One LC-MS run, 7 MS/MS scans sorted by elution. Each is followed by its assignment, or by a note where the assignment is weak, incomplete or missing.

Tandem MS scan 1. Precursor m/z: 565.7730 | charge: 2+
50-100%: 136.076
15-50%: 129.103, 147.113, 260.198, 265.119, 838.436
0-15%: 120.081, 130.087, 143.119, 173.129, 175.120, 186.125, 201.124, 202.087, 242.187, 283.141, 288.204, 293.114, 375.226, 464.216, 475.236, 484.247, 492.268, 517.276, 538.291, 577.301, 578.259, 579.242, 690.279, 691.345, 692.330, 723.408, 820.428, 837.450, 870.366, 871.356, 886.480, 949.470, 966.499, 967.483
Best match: YEN[Deamidated]GKYDIK - 99%
Modifications: deamidation on N3 | Bond coverage: 7 of 8 | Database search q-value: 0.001 | Source protein: Maltose/maltodextrin-binding periplasmic protein (malE, P0AEX9)
Ion assignments: y1 = 147.113, y2 = 260.198, y3 = 375.226, y4 = 538.291, y6 = 723.408, y7 = 838.436, y8 = 967.483, y8^2 = 484.247, b2 = 293.114, b7 = 871.356, y1-18 = 129.103, y1-17 = 130.087, y2-18 = 242.187, y7-18 = 820.428, y8-18 = 949.470, y8-18^2 = 475.236, a2 = 265.119, internal GK = 186.125, internal N[Deamidated]GKY = 464.216, immonium Y = 136.076

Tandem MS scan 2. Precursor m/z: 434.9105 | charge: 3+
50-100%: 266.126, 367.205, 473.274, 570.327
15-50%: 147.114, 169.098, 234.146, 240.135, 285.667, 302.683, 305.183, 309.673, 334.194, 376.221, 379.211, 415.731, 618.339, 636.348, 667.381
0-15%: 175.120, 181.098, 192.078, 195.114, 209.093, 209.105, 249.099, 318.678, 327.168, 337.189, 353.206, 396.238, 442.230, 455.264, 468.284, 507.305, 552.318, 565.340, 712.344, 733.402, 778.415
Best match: [Carbamidomethyl]-AHLKEPPPAASK - 50% or AH[Carbamidomethyl]LKEPPPAASK - 25% or anything else - 25%
Ion assignments for the first candidate: y1 = 147.114, y2 = 234.146, y3 = 305.183, y4 = 376.221, y5 = 473.274, y6 = 570.327, y6^2 = 285.667, y7 = 667.381, y7^2 = 334.194, b2 = 266.126, b3 = 379.211, b4 = 507.305, b5 = 636.348, b5^2 = 318.678, b6 = 733.402, b6^2 = 367.205, b7^2 = 415.731, y5-18 = 455.264, y6-18 = 552.318, y8-18 = 778.415, b5-18 = 618.339, b5-18^2 = 309.673, internal PA = 169.098, internal PP = 195.114, internal PAA = 240.135, internal PAAS = 327.168, internal PPAA = 337.189, internal LKEP = 468.284

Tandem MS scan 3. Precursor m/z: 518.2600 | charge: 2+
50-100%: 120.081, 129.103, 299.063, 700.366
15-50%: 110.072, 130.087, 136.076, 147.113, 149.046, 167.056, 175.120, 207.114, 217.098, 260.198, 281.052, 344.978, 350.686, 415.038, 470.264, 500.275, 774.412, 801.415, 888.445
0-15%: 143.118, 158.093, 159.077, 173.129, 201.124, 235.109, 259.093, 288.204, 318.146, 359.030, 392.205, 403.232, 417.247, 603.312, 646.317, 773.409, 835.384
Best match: FSTPE[Carbamidomethyl]QAAK - 90%
Modifications: carbamidomethylation on E5 | Bond coverage: 6 of 8 | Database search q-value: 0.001 | Source protein: Heterogeneous nuclear ribonucleoprotein L (HNRNPL, P14866)
Ion assignments: y1 = 147.113, y4 = 417.247, y5 = 603.312, y6 = 700.366, y6^2 = 350.686, y7 = 801.415, y8 = 888.445, b2 = 235.109, y1-18 = 129.103, y1-17 = 130.087, y2-17 = 201.124, y7-18^2 = 392.205, b2-18 = 217.098, b3-18 = 318.146, a2 = 207.114, immonium F = 120.081

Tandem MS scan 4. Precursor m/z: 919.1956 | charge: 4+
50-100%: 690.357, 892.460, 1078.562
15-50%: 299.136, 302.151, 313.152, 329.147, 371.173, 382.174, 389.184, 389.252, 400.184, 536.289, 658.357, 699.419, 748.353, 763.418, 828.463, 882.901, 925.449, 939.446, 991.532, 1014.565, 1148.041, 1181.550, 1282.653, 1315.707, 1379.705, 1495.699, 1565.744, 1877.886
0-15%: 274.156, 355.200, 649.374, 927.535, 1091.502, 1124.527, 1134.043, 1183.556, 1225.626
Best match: SAASTPAGSPDGSLPEHHAAAPN[Deamidated]GLPGFSVENIM[Oxidation]TLR - 65% or anything else - 35%
Ion assignments: y3 = 389.252, y4 = 536.289, y5 = 649.374, y6 = 763.418, y7 = 892.460, y8 = 991.532, y9 = 1078.562, y10 = 1225.626, y11 = 1282.653, y12 = 1379.705, y12^2 = 690.357, b24^2 = 1091.502, b25^2 = 1148.041, y6-64 = 699.419, y7-64 = 828.463, y8-64 = 927.535, y9-64 = 1014.565, y12-64 = 1315.707, y12-64^2 = 658.357, b4-18 = 299.136, b5-18 = 400.184, b14-18 = 1181.550, internal PGF = 302.151, internal PAGS = 313.152, internal GSLP = 355.200, internal PGFS = 389.184

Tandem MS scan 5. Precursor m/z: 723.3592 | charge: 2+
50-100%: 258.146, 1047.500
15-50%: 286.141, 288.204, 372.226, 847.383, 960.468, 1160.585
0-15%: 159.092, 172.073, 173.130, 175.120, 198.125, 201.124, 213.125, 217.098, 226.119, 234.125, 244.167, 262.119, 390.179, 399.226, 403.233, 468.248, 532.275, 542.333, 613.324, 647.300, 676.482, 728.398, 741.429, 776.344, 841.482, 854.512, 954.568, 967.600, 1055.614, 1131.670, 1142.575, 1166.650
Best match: D[Carbamidomethyl]IISIAEDEDLR - 35% or [Carbamidomethyl]-DIISIAEDEDLR - 35% or anything else - 30%
Ion assignments for the first candidate: y1 = 175.120, y2 = 288.204, y3 = 403.233, y4 = 532.275, y5 = 647.300, y6 = 776.344, y7 = 847.383, y8 = 960.468, y9 = 1047.500, y10 = 1160.585, b2 = 286.141, b3 = 399.226, y10-18 = 1142.575, b4-18 = 468.248, a2 = 258.146, internal IS-28 = 173.130, internal IS = 201.124

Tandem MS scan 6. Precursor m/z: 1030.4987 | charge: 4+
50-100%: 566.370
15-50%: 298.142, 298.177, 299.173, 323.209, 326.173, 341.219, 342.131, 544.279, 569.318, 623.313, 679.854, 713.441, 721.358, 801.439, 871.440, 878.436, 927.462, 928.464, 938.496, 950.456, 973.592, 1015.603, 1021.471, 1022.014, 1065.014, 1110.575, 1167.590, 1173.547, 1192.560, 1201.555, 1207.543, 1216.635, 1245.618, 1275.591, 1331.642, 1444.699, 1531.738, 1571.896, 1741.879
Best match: QVFAENKDEIALVLFGTDGTDNPLSGGDQYQNITVH[Carbamidomethyl]R - 35% or anything else - 65%
Ion assignments: y4 = 569.318, y8^2 = 544.279, y12 = 1444.699, y13 = 1531.738, y15 = 1741.879, y15^2 = 871.440, y16^2 = 928.464, y19^2 = 1065.014, y22^2 = 1201.555, y24^2 = 1331.642, b11 = 1245.618, b11^2 = 623.313, b12^2 = 679.854, b17^2 = 938.496, y22-18^2 = 1192.560, internal PLS = 298.177

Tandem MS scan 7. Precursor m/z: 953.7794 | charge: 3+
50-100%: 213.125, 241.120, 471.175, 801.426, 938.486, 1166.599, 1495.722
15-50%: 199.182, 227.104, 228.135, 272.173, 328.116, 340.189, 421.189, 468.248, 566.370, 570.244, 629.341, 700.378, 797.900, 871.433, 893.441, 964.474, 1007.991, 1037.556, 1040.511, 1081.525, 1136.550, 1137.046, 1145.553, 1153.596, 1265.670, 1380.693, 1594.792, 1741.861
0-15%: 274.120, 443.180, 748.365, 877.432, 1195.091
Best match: DDPE[Methyl]VQFSWFVDDVEVHTAQTQPR - 65% or D[Methyl]DPEVQFSWFVDDVEVHTAQTQPR - 10% or DD[Methyl]PEVQFSWFVDDVEVHTAQTQPR - 10%
Ion assignments for the first candidate: y2 = 272.173, y5 = 629.341, y6 = 700.378, y7 = 801.426, y8 = 938.486, y9 = 1037.556, y10 = 1166.599, y11 = 1265.670, y12 = 1380.693, y13 = 1495.722, y13^2 = 748.365, y14 = 1594.792, y14^2 = 797.900, y15 = 1741.861, y15^2 = 871.433, y16^2 = 964.474, y17^2 = 1007.991, y18^2 = 1081.525, y19^2 = 1145.553, y20^2 = 1195.091, b3 = 328.116, b4 = 471.175, b5 = 570.244, y19-18^2 = 1136.550, y19-17^2 = 1137.046, a4 = 443.180, internal PE[Methyl]-28 = 213.125, internal VQ = 228.135, internal PE[Methyl] = 241.120, internal SW = 274.120, internal PE[Methyl]V = 340.189, internal FSW = 421.189, internal PE[Methyl]VQ = 468.248

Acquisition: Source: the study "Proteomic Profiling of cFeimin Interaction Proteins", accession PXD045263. The specimen is from Homo sapiens. Adenoviral overexpression of Flag-cFeimin in HSkMC, 48 h differentiation, anti-DYKDDDK agarose pull-down, Coomassie SDS-PAGE, gel regions 50-75 kDa and 75-150 kDa excised for in-gel digestion and LC-MS/MS on Orbitrap Fusion. The sample: strain: HSkMC; material: skeletal muscle cells; genotype: overexpression of Flag-tagged cFeimin; treatment: adenoviral infection; bait Flag-cFeimin; time: 48 h differentiation; extract: anti-Flag (DYKDDDK) agarose pull-down; fraction: gel region 50-75 kDa. The digest was prepared with trypsin. Data were collected with HCD fragmentation on Orbitrap Fusion.